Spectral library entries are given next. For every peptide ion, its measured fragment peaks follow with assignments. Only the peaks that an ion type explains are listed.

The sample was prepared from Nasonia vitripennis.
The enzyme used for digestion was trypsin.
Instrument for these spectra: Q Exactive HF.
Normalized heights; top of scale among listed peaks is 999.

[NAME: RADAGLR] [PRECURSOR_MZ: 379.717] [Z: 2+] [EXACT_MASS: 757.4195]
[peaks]
(86.097, 999) [imm L/I]
(112.087, 73) [imm R-NH3]
(157.108, 38) [y1-H2O]
(158.092, 150) [y1-NH3]
(175.119, 460) [y1]
(326.145, 26) [b3-NH3]
(343.173, 282) [b3]
(371.202, 531) [precursor-NH3++]
(416.260, 316) [y4]
(454.205, 24) [b5-NH3]
(471.229, 164) [b5]
(531.286, 41) [y5]
(556.316, 88) [a6]
(584.314, 73) [b6]
(602.322, 104) [y6]
Assignment confidence: 99%